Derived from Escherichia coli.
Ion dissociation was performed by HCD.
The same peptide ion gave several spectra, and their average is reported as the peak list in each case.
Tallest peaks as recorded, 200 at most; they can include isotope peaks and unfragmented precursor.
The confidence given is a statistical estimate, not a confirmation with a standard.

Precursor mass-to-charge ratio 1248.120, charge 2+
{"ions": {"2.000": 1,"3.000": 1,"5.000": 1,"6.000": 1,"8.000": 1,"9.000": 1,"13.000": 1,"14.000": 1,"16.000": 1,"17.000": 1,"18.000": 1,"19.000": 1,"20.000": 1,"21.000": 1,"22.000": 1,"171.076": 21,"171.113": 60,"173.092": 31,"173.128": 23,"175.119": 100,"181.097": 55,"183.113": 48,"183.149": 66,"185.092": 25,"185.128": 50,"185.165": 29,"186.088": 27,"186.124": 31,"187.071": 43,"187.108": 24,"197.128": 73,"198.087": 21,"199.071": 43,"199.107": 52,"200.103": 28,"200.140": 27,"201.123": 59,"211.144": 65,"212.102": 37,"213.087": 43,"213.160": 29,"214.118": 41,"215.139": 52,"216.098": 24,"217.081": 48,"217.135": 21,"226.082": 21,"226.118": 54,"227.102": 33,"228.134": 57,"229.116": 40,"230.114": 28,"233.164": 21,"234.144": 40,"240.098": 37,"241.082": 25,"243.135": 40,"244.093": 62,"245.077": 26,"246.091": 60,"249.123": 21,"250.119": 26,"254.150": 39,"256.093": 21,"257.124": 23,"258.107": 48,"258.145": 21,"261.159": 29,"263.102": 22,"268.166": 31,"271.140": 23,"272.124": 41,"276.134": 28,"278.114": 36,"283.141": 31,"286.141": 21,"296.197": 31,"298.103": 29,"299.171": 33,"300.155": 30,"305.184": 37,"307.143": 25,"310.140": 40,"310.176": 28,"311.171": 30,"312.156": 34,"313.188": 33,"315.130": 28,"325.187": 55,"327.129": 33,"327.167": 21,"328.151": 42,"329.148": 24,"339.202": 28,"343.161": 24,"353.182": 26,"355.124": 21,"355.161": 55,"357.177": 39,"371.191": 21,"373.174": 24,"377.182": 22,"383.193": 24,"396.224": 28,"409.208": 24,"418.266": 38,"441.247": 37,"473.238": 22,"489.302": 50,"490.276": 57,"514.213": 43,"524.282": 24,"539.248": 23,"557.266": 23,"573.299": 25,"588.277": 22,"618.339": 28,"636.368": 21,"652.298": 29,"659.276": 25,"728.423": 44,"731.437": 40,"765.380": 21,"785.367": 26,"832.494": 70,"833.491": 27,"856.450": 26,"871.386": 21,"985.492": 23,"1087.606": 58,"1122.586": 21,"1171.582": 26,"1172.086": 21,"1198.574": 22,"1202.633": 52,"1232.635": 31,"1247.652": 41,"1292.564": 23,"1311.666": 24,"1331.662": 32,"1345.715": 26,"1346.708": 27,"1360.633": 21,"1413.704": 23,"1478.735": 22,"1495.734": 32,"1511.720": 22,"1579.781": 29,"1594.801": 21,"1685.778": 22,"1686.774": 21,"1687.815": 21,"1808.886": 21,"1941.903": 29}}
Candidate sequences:
* ALAGAGLTC[Carbamidomethyl]TTFEN[Deamidated]GAEVLEALASK (prob. 90%)
Modified residues: carbamidomethylation on C9 and deamidation on N14 | Molecular formula: C107H175N27O39S | Residues whose order the peaks leave open: A1-L2, A3-G4, A5-G6, T8-T10, G15-V18, S24-K25
Matched peaks:
185.128	b2
234.144	y2
305.184	y3
313.188	b4
418.266	y4
441.247	b6
489.302	y5
618.339	y6
731.437	y7
1087.606	y11
1202.633	y12
1331.662	y13
1478.735	y14
1579.781	y15
1941.903	y18